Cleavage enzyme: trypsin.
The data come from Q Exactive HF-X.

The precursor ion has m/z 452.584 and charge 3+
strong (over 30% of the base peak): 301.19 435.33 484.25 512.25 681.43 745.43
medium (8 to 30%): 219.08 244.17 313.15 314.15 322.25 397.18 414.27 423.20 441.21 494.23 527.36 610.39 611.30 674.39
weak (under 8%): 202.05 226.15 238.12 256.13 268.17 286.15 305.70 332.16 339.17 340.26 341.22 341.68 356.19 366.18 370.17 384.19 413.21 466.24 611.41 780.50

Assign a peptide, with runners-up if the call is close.
PTGGAGAVAM[Oxidation]LIGPK (near certain, 99%)

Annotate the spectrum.
y2+ = 244.17 | y3+ = 301.19 | y4+ = 414.27 | y5+ = 527.36 | y6+ = 674.39 | y7+ = 745.43 | b3+ = 256.13 | b4+ = 313.15 | b5+ = 384.19 | b6+ = 441.21 | b7+ = 512.25 | y6-CH4SO+ = 610.39 | y7-CH4SO+ = 681.43 | y8-CH4SO+ = 780.50 | b3-H2O+ = 238.12 | b5-H2O+ = 366.18 | b6-H2O+ = 423.20 | b7-H2O+ = 494.23 | a7+ = 484.25 | int AM[Oxidation] = 219.08